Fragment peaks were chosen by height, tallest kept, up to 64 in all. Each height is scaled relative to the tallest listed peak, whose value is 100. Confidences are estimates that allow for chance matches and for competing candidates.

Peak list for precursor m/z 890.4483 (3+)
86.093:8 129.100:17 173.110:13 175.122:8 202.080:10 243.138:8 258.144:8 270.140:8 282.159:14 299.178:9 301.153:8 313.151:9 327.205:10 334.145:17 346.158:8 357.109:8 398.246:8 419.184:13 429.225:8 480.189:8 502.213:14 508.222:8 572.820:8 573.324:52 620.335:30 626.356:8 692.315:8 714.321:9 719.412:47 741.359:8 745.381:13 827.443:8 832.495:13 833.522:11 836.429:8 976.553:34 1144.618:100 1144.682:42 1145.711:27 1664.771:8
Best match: DAFVSNNYDSLDALPAGSIVGTSSLR
Chance of being right: 90%
Modified residues: none | Elemental formula: C115H181N31O42 | Theoretical neutral mass: 2668.2980 Da | Intensity explained: 44% | Bonds covered: 7 of 25 | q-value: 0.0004 | Protein: Porphobilinogen deaminase (hemC, Q8XAP3) | Taxon: Escherichia coli | Precursor neutral mass: 2668.323 Da | Order not fixed by the main ion series: D1-F3, V4-L14, P15-A16, G17-S18, T22-R26
Annotation:
ion	m/z
y5(2+)	282.159
y6	620.335
y7	719.412
y8	832.495
y10	976.553
y12	1144.618
y12(2+)	572.820
b3	334.145
internal GSI	258.144
internal VSN	301.153
internal PAGS	313.151

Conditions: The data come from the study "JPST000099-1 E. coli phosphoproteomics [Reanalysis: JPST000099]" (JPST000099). Source species: Escherichia coli. Digestion of the proteins employed trypsin. Note that the instrument was TripleTOF 5600.